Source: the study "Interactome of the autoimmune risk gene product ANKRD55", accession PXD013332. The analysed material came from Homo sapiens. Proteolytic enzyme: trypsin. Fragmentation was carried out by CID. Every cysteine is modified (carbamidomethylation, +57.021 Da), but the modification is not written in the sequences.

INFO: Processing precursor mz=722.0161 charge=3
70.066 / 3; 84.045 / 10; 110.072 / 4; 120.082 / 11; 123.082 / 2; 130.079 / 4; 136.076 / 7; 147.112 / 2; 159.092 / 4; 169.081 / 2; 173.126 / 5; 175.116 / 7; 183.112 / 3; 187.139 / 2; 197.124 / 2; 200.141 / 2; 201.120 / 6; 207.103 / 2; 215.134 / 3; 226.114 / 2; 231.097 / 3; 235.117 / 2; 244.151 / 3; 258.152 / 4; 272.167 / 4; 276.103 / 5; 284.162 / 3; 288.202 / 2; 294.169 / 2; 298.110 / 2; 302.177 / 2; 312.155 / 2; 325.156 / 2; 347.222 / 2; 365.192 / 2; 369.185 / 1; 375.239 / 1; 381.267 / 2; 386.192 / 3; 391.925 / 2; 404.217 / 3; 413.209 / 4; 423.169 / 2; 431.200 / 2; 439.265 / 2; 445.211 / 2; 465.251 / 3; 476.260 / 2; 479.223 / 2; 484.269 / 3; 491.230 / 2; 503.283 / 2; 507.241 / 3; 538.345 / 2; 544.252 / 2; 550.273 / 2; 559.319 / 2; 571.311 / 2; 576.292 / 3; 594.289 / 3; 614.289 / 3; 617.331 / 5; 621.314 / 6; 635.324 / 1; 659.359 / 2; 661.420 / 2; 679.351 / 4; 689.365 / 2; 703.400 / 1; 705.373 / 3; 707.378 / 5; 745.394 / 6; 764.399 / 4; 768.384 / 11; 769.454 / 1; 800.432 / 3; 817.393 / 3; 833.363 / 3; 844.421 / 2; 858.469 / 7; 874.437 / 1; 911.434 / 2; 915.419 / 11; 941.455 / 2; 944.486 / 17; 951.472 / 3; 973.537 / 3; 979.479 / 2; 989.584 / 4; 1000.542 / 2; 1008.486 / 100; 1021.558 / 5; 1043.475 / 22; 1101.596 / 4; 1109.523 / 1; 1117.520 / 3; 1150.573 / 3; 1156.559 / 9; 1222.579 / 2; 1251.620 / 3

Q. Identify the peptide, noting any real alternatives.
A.
1. LNHNAAFM(+15.99)QIPM(+15.99)GLEGNFK | 99%

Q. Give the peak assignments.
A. 147.112 [y_1]; 465.251 [y_4]; 594.289 [y_5]; 707.378 [y_6]; 764.399 [y_7]; 911.434 [y_8]; 1008.486 [y_9]; 365.192 [b_3]; 550.273 [b_5]; 621.314 [b_6]; 768.384 [b_7]; 915.419 [b_8]; 1043.475 [b_9]; 1156.559 [b_10]; 689.365 [y_6-H2O]; 944.486 [y_9-CH4SO]; 979.479 [b_9-CH4SO]; 200.141 [a_2]; 276.103 [int M(+15.99)Q]; 423.169 [int FM(+15.99)Q]; 70.066 [imm. P]; 84.045 [imm. E-H2O]; 110.072 [imm. H]; 120.082 [imm. F]

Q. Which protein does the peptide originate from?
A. Elongation factor G, mitochondrial (GFM1, Q96RP9), residues 194 to 212.

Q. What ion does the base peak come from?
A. The m/z 1008.486 peak is y_9, meaning the last 9 residues (PMGLEGNFK), charge 1+.